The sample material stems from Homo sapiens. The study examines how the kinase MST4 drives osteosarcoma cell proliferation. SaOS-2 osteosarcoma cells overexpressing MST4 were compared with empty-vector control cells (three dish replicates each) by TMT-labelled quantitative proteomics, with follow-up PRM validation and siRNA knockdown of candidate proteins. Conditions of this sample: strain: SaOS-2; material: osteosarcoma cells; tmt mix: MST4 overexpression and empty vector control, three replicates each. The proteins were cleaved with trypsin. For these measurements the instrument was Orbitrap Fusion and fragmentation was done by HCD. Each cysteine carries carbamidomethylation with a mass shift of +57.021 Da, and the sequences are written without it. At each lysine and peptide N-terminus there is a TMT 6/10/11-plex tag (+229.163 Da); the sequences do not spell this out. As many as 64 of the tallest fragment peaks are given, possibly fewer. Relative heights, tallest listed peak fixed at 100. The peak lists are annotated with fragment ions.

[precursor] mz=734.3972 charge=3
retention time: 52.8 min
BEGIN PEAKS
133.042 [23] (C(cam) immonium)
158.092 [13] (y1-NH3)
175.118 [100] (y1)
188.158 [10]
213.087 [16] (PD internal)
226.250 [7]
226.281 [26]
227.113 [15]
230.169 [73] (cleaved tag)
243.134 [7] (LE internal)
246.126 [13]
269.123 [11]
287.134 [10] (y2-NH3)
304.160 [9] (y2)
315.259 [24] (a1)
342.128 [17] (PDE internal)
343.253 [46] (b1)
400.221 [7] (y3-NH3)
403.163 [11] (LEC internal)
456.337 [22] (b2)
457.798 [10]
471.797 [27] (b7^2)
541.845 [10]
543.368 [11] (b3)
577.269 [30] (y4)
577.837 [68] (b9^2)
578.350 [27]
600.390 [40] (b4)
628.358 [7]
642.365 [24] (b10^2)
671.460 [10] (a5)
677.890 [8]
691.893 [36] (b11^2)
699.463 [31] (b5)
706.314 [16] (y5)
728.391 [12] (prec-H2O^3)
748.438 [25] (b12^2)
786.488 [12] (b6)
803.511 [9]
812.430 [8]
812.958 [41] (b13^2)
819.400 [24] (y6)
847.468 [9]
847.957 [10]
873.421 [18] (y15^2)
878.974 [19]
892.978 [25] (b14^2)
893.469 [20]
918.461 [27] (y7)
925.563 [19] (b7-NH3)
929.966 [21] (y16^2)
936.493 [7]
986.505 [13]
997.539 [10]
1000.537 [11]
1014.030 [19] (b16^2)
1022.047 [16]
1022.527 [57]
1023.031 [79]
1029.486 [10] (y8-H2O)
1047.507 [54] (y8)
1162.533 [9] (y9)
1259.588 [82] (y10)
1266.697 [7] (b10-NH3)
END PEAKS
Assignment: LISGVSRPDEVLECIER, 0.99
Molecular formula: C91[13C]4H162N25[15N]O31S | Calculated monoisotopic mass: 2200.1725 Da | Error: -1.2 ppm | Matched intensity: 72% | Bond coverage: 16 of 16 | Protein match: Queuine tRNA-ribosyltransferase accessory subunit 2 (QTRT2, Q9H974) | Location: 250-266 | Species: Homo sapiens | Stretches of unproven order: none